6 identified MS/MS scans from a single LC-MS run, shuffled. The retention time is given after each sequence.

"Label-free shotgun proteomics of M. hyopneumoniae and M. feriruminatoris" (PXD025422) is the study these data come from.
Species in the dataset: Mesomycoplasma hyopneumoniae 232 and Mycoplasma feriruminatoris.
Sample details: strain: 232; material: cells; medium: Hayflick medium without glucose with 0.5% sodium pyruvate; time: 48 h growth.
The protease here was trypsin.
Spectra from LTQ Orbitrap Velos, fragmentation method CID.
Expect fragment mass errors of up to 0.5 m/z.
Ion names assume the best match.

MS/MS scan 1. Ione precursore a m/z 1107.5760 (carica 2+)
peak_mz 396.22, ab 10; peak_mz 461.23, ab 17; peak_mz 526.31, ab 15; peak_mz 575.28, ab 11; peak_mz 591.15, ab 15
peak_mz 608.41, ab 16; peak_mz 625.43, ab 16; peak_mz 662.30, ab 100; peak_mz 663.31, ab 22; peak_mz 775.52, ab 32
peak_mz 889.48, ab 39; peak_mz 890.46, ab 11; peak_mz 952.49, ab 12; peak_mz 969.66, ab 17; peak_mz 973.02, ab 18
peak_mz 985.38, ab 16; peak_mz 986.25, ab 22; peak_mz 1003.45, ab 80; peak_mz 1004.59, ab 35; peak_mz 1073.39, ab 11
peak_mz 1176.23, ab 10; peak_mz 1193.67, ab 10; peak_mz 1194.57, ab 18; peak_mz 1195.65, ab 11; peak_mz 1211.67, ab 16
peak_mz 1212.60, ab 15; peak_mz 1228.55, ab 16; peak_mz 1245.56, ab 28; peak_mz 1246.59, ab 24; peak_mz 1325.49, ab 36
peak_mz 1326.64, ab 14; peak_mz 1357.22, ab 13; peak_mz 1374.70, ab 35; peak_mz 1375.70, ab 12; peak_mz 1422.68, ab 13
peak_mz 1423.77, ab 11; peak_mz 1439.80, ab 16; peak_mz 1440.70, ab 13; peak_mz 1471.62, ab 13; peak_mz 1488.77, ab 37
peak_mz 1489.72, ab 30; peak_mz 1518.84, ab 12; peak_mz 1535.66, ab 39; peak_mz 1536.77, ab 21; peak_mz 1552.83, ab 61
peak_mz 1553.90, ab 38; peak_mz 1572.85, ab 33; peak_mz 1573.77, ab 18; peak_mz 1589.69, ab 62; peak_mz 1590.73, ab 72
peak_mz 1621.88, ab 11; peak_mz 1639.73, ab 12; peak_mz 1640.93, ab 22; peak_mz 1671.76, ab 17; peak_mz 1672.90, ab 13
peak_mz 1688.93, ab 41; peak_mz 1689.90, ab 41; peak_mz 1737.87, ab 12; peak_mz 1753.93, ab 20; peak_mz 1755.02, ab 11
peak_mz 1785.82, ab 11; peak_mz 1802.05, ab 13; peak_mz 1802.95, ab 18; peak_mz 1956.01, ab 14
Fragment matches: y4 at 461.23, y5 +N at 575.28, y6 +S at 662.30, y7 +I at 775.52, y8 +N at 889.48, y9 +N at 1003.45, y11 +EL at 1245.56, y12 +E at 1374.70, y13 +N at 1488.77, y14 +T at 1589.69, y15 +V at 1688.93, y16 +L at 1802.05, b5 at 526.31, b6 +V at 625.43, b9 +TNE at 969.66, b11 +EL at 1211.67, b12 +N at 1325.49, b13 +N at 1439.80, b14 +I at 1552.83, b15 +S at 1639.73, b16 +N at 1753.93, y11-NH3 at 1228.55, y13-NH3 at 1471.62, y15-NH3 at 1671.76, b4-NH3 at 396.22, b6-NH3 at 608.41, b9-NH3 at 952.49, b11-H2O at 1193.67, b11-NH3 at 1194.57, b13-NH3 at 1422.68, b15-H2O at 1621.88, y6 M+1 at 663.31, y8 M+1 at 890.46, y9 M+1 at 1004.59, b11-NH3 M+1 at 1195.65, b11 M+1 at 1212.60, y11 M+1 at 1246.59, b12 M+1 at 1326.64, y12 M+1 at 1375.70, b13-NH3 M+1 at 1423.77, b13 M+1 at 1440.70, y13 M+1 at 1489.72, b14 M+1 at 1553.90, y14 M+1 at 1590.73, y15-NH3 M+1 at 1672.90, y15 M+1 at 1689.90, b16 M+1 at 1755.02, y16 M+1 at 1802.95
Possible sequences: {"NNLALVTNEELNNISNSNIK": "confident"}
Eluted at 82.8 min

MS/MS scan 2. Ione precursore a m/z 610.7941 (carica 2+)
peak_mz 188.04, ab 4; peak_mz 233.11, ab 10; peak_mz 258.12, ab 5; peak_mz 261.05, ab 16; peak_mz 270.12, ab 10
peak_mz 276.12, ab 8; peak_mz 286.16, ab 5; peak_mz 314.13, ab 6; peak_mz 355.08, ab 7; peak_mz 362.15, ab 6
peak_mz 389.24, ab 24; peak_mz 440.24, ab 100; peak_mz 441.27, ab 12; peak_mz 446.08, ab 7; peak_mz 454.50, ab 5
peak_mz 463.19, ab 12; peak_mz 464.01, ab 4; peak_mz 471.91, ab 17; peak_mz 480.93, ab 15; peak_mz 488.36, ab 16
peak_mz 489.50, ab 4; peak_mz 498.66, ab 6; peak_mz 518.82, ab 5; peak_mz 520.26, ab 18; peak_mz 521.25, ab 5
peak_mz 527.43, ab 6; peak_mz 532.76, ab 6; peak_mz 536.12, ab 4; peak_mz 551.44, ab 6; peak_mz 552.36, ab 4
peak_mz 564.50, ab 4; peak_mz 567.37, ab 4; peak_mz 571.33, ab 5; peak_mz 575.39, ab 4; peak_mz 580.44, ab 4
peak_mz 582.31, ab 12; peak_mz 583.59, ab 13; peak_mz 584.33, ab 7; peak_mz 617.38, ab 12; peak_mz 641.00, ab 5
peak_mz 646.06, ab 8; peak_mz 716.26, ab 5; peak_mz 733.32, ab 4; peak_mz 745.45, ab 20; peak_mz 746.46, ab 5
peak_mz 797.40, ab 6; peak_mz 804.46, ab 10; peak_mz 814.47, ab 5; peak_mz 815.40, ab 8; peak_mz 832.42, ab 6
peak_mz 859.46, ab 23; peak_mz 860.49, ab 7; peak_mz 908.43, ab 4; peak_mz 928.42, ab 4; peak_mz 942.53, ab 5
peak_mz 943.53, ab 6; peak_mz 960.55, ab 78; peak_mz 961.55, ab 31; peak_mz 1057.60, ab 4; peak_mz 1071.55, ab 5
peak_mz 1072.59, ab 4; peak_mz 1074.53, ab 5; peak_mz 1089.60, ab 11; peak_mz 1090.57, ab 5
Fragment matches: y2 +EK at 276.12, y3 +L at 389.24, y4 +V at 488.36, y5 +E at 617.38, y6 +Q at 745.45, y7 +N at 859.46, y8 +T at 960.55, y8++ at 480.93, y9 +E at 1089.60, b2 +ME at 261.05, b3 +T at 362.15, b6 +NQE at 733.32, b7 +V at 832.42, b9 +LE at 1074.53, y2-H2O at 258.12, y8-H2O at 942.53, y8-NH3 at 943.53, y8-H2O++ at 471.91, y9-H2O at 1071.55, b6-NH3 at 716.26, b7-NH3 at 815.40, b8-NH3 at 928.42, a2 at 233.11, y4 M+1 at 489.50, y6 M+1 at 746.46, y7 M+1 at 860.49, y8 M+1 at 961.55, y9 M+1 at 1090.57
Possible sequences: {"METNQEVLEK": "confident"}
Eluted at 36.1 min

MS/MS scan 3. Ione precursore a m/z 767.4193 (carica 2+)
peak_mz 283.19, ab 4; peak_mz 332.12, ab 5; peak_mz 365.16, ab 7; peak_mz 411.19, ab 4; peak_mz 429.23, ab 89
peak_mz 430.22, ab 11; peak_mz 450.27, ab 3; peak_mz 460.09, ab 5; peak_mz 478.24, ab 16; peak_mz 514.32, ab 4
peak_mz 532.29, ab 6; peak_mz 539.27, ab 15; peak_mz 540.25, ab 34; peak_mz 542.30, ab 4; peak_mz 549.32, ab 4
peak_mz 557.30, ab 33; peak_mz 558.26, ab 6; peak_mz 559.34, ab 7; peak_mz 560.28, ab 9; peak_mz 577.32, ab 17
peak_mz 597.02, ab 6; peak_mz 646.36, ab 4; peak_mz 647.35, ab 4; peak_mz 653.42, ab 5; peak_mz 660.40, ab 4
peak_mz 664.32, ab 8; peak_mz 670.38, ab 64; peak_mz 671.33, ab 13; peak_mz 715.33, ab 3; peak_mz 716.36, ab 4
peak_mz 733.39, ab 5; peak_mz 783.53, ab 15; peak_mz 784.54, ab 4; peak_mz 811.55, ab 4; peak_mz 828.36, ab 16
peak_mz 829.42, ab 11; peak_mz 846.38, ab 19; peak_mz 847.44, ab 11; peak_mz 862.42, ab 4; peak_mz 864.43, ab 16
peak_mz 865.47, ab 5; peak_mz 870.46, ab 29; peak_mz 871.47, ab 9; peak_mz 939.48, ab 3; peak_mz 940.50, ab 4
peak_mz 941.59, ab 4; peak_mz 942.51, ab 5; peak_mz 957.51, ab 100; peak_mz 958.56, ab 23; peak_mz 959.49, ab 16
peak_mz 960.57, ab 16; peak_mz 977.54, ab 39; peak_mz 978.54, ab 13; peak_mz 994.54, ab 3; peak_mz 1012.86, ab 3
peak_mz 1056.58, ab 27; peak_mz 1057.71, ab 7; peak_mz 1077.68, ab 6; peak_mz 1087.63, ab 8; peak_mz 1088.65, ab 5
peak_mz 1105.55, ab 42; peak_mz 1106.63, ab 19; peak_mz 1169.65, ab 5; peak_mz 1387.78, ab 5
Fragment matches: y3 +GQK at 332.12, y4 +P at 429.23, y5 +Q at 557.30, y6 +I at 670.38, y7 +L at 783.53, y8 +S at 870.46, y9 +S at 957.51, y10 +V at 1056.58, y11 +L at 1169.65, b3 +SYN at 365.16, b4 +L at 478.24, b5 +V at 577.32, b6 +S at 664.32, b8 +SL at 864.43, b9 +I at 977.54, b10 +Q at 1105.55, b13 +PGQ at 1387.78, y4-H2O at 411.19, y5-H2O at 539.27, y5-NH3 at 540.25, y6-NH3 at 653.42, y9-H2O at 939.48, y9-NH3 at 940.50, b4-H2O at 460.09, b5-H2O at 559.34, b5-NH3 at 560.28, b6-H2O at 646.36, b6-NH3 at 647.35, b7-H2O at 733.39, b8-H2O at 846.38, b10-H2O at 1087.63, a4 at 450.27, a5 at 549.32, a10 at 1077.68, y4 M+1 at 430.22, y5 M+1 at 558.26, y6 M+1 at 671.33, y7 M+1 at 784.54, b8 M+1 at 865.47, y8 M+1 at 871.47, y9 M+1 at 958.56, b9 M+1 at 978.54, y10 M+1 at 1057.71, b10 M+1 at 1106.63
Possible sequences: {"SYNLVSSLIQPGQK": "confident"}
Eluted at 80.9 min

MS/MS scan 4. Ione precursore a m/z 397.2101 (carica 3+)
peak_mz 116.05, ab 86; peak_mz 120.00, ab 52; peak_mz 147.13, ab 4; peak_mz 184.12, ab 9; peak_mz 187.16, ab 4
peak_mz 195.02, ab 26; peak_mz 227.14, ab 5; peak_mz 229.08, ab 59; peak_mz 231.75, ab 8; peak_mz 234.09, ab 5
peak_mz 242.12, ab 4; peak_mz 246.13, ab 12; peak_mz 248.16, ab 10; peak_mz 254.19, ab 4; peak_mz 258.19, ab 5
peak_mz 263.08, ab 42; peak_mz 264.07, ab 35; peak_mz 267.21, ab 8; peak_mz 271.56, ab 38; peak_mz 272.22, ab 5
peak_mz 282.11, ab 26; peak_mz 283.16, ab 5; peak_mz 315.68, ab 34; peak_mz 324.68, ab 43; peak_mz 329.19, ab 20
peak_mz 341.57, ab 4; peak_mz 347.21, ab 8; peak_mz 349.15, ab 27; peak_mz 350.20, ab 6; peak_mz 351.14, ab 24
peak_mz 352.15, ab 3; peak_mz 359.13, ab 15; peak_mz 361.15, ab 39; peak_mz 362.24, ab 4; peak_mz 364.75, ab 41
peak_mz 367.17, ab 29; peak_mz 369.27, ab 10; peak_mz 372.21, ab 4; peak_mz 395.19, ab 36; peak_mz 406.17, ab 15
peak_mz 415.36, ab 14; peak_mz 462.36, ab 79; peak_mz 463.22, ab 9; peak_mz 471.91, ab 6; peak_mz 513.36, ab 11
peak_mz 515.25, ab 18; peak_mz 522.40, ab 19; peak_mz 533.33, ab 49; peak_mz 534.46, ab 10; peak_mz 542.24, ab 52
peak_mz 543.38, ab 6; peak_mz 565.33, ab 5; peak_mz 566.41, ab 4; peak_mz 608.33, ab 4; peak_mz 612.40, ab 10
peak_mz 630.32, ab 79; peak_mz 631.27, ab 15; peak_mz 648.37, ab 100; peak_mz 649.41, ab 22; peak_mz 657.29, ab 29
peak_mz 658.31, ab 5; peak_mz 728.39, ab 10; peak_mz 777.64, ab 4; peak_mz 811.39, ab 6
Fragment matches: y1 +K at 147.13, y2 +T at 248.16, y3 +L at 361.15, y4 +T at 462.36, y4++ at 231.75, y5 +A at 533.33, y5++ at 267.21, y6 +D at 648.37, y6++ at 324.68, b2 +HG at 195.02, b3 +S at 282.11, b4 +I at 395.19, b5 +F at 542.24, b5++ at 271.56, b6 +D at 657.29, b6++ at 329.19, b7 +A at 728.39, b7++ at 364.75, b8++ +T at 415.36, b9++ +L at 471.91, b10++ +T at 522.40, y5-H2O++ at 258.19, b8-H2O at 811.39, b8-H2O++ at 406.17, b10-H2O++ at 513.36, a3 at 254.19, a4 at 367.17, imm F at 120.00, y3 M+1 at 362.24, y4 M+1 at 463.22, y5 M+1 at 534.46, b5 M+1 at 543.38, y6 M+1 at 649.41, b6 M+1 at 658.31
Possible sequences: {"HGSIFDATLTK": "probable"}
Eluted at 56.9 min

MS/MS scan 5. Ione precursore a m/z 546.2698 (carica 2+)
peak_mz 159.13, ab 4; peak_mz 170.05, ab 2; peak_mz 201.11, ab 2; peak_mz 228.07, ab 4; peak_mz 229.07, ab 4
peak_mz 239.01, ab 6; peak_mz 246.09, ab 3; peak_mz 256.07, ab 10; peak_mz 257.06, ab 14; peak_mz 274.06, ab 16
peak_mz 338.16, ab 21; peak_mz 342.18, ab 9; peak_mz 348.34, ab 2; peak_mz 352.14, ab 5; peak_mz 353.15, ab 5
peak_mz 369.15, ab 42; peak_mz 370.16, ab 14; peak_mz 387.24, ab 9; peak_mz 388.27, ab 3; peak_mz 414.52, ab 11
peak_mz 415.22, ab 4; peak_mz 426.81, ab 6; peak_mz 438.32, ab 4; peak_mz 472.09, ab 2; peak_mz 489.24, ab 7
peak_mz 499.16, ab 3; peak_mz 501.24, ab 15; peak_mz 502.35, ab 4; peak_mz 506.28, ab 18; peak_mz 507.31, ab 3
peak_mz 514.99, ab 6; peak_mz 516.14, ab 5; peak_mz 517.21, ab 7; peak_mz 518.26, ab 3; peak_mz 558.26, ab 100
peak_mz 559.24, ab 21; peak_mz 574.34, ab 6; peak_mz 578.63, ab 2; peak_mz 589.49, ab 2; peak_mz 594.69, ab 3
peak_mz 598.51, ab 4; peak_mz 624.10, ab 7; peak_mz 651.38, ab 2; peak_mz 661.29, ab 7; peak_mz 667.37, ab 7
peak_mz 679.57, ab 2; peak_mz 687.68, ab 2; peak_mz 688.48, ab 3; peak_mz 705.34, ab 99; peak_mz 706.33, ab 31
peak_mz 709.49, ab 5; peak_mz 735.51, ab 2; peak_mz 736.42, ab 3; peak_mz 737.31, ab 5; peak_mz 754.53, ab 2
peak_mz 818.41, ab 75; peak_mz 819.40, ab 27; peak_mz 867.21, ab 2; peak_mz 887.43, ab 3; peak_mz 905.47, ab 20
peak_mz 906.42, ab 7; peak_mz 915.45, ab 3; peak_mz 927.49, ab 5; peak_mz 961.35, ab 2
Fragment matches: y2 +YR at 338.16, y3 +Y at 501.24, y4 +G at 558.26, y5 +F at 705.34, y6 +L at 818.41, y7 +S at 905.47, b2 +WS at 274.06, b3 +L at 387.24, y7-H2O at 887.43, b2-H2O at 256.07, b2-NH3 at 257.06, b3-H2O at 369.15, b6-H2O at 736.42, a2 at 246.09, a4 at 506.28, b3-H2O M+1 at 370.16, b3 M+1 at 388.27, y3 M+1 at 502.35, y4 M+1 at 559.24, y5 M+1 at 706.33, y6 M+1 at 819.40, y7 M+1 at 906.42
Possible sequences: {"WSLFGYYR": "confident"}
Eluted at 92.7 min

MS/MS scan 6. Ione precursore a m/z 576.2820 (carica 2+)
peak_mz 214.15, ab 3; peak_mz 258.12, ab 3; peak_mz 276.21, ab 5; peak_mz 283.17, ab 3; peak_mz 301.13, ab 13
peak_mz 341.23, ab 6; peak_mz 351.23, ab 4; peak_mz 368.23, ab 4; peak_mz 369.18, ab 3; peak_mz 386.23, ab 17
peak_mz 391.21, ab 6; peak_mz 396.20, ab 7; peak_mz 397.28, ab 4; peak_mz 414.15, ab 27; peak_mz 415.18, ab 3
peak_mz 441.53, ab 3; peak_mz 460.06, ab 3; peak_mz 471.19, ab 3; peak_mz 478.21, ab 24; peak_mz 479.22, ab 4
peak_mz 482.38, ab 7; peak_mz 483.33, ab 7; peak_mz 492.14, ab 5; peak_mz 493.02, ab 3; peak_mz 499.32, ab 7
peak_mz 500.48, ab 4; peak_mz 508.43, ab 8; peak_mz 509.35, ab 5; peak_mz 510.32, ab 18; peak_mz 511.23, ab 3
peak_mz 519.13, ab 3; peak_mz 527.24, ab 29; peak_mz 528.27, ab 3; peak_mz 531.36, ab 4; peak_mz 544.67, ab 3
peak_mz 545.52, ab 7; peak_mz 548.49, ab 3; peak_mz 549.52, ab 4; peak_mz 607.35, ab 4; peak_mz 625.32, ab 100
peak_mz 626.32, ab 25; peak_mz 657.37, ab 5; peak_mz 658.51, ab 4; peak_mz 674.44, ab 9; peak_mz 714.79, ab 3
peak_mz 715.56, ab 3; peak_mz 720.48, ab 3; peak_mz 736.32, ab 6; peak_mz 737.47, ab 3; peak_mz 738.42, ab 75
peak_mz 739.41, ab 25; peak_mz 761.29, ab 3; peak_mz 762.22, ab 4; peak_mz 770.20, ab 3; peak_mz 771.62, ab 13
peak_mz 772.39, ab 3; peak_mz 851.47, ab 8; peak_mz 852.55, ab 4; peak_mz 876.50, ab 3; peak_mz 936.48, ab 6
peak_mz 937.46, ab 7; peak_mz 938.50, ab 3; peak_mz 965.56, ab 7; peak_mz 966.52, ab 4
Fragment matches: y2 +EK at 276.21, y3 +D at 391.21, y4 +S at 478.21, y5 +F at 625.32, y6 +I at 738.42, y7 +L at 851.47, y8 +N at 965.56, b3 +ADN at 301.13, b4 +L at 414.15, b5 +I at 527.24, b6 +F at 674.44, b8 +SD at 876.50, y2-H2O at 258.12, y5-H2O at 607.35, b3-H2O at 283.17, b4-H2O at 396.20, b5-NH3 at 510.32, b6-NH3 at 657.37, a4 at 386.23, a5 at 499.32, b4 M+1 at 415.18, y4 M+1 at 479.22, b5-NH3 M+1 at 511.23, b5 M+1 at 528.27, y5 M+1 at 626.32, y6 M+1 at 739.41, y7 M+1 at 852.55, y8 M+1 at 966.52
Possible sequences: {"ADNLIFSDEK": "confident"}
Eluted at 59.1 min